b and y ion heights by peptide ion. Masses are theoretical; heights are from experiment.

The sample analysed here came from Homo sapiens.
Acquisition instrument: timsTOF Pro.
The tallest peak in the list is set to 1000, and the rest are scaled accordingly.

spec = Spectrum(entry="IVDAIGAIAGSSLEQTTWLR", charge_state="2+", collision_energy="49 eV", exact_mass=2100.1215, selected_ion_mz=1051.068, peakList=[(328.187,1000,"b3"),(399.224,571,"b4"),(512.308,209,"b5"),(569.329,390,"b6"),(575.330,448,"y4"),(640.366,267,"b7"),(753.451,419,"b8"),(804.436,209,"y6"),(824.488,381,"b9"),(933.479,409,"y7"),(1133.595,343,"y9"),(1220.627,428,"y10"),(1277.648,533,"y11"),(1348.686,95,"y12")])

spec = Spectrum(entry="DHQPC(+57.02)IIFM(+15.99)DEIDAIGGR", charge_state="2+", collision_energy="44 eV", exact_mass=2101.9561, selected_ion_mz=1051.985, peakList=[(232.140,372,"y2"),(253.093,421,"b2"),(289.162,462,"y3"),(381.152,1000,"b3"),(402.246,655,"y4"),(473.283,531,"y5"),(588.310,179,"y6"),(638.235,338,"b5"),(701.394,248,"y7"),(751.319,421,"b6"),(830.437,476,"y8"),(864.403,379,"b7"),(945.464,241,"y9"),(1011.472,490,"b8"),(1092.499,97,"y10"),(1158.507,159,"b9"),(1239.567,331,"y11"),(1352.651,145,"y12")])

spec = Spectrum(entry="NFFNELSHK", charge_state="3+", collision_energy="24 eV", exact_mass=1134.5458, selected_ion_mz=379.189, peakList=[(262.119,569,"b2"),(371.204,414,"y3"),(409.187,198,"b3"),(484.288,561,"y4"),(613.330,1000,"y5"),(727.373,414,"y6"),(874.442,371,"y7")])

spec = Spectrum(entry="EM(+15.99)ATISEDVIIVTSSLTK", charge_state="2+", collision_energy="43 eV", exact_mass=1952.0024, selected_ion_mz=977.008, peakList=[(248.160,717,"y2"),(277.085,392,"b2"),(348.122,600,"b3"),(448.277,550,"y4"),(449.170,517,"b4"),(535.309,517,"y5"),(562.254,692,"b5"),(636.356,783,"y6"),(649.286,967,"b6"),(735.425,508,"y7"),(778.329,1000,"b7"),(848.509,700,"y8"),(893.356,83,"b8"),(961.593,125,"y9"),(992.424,350,"b9"),(1060.661,100,"y10"),(1105.508,200,"b10"),(1175.688,283,"y11"),(1218.592,417,"b11"),(1304.731,108,"y12"),(1391.763,617,"y13"),(1504.847,317,"y14")])

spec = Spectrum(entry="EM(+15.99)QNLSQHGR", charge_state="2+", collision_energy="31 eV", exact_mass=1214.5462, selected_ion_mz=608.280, peakList=[(277.085,384,"b2"),(369.199,227,"y3"),(497.258,335,"y4"),(519.187,346,"b4"),(584.290,1000,"y5"),(632.271,378,"b5"),(697.374,270,"y6"),(719.303,292,"b6"),(811.417,222,"y7"),(939.476,243,"y8"),(984.420,141,"b8")])

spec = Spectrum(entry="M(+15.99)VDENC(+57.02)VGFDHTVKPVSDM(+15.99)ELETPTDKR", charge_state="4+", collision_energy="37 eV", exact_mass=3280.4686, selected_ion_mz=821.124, peakList=[(247.111,410,"b2"),(303.214,885,"y2"),(308.674,779,"y5(2+)"),(359.198,524,"y6(2+)"),(362.138,98,"b3"),(418.241,631,"y3"),(423.719,443,"y7(2+)"),(480.261,639,"y8(2+)"),(491.181,746,"b4"),(519.289,279,"y4"),(605.224,197,"b5"),(616.341,1000,"y5"),(618.300,558,"y10(2+)"),(711.277,558,"b12(2+)"),(717.389,746,"y6"),(719.330,434,"y12(2+)"),(765.254,361,"b6"),(817.391,574,"y14(2+)"),(824.858,484,"b14(2+)"),(846.432,942,"y7"),(864.323,82,"b7"),(881.438,467,"y15(2+)"),(922.919,508,"b16(2+)"),(930.972,82,"y16(2+)"),(959.516,82,"y8"),(981.496,623,"y17(2+)"),(1023.948,328,"b18(2+)"),(1050.026,688,"y18(2+)"),(1088.558,238,"y9"),(1097.466,606,"b19(2+)"),(1107.539,721,"y19(2+)"),(1183.439,90,"b10"),(1209.584,82,"y21(2+)"),(1235.594,82,"y10"),(1283.051,344,"b22(2+)"),(1490.138,98,"b26(2+)")])

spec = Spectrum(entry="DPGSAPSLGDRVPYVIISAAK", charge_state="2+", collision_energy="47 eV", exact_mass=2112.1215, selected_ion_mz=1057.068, peakList=[(218.150,667,"y2"),(289.187,811,"y3"),(357.140,622,"b4"),(376.219,745,"y4"),(428.178,611,"b5"),(602.387,767,"y6"),(701.456,811,"y7"),(725.346,578,"b8"),(897.395,267,"b10"),(1060.640,622,"y10"),(1412.680,1000,"b14"),(1511.749,111,"b15")])

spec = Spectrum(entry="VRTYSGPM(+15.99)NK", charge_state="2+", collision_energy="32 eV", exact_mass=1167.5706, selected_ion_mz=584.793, peakList=[(408.191,262,"y3"),(505.244,619,"y4"),(520.288,437,"b4"),(562.265,1000,"y5"),(607.320,254,"b5"),(649.297,532,"y6"),(908.429,310,"b8"),(913.408,397,"y8"),(1069.510,246,"y9")])

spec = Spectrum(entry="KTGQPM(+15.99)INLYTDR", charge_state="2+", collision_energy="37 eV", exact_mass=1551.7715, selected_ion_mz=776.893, peakList=[(230.150,670,"b2"),(290.146,624,"y2"),(391.194,612,"y3"),(415.230,506,"b4"),(512.283,600,"b5"),(554.257,753,"y4"),(667.341,588,"y5"),(772.402,894,"b7"),(781.384,682,"y6"),(894.468,1000,"y7"),(999.529,682,"b9"),(1041.503,412,"y8"),(1138.556,729,"y9"),(1162.593,659,"b10"),(1263.640,318,"b11"),(1323.636,118,"y11"),(1424.684,118,"y12")])

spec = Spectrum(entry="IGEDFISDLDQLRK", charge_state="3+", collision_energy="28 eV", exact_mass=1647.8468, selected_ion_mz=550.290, peakList=[(300.155,288,"b3"),(303.214,229,"y2"),(386.737,269,"y6(2+)"),(415.182,203,"b4"),(416.298,340,"y3"),(444.251,476,"y7(2+)"),(487.767,177,"y8(2+)"),(544.309,624,"y9(2+)"),(544.357,247,"y4"),(562.251,173,"b5"),(617.843,288,"y10(2+)"),(659.383,454,"y5"),(675.335,251,"b6"),(675.357,948,"y11(2+)"),(739.878,140,"y12(2+)"),(751.878,78,"b13(2+)"),(768.389,1000,"y13(2+)"),(772.468,424,"y6"),(877.394,37,"b8"),(887.495,365,"y7"),(974.527,387,"y8"),(1087.611,151,"y9"),(1234.679,136,"y10"),(1349.706,89,"y11")])

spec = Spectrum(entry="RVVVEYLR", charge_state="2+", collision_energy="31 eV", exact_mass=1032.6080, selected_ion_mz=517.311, peakList=[(355.245,413,"b3"),(451.266,374,"y3"),(454.314,980,"b4"),(580.309,594,"y4"),(583.356,974,"b5"),(679.377,619,"y5"),(746.420,555,"b6"),(778.446,432,"y6"),(859.504,206,"b7"),(877.514,1000,"y7")])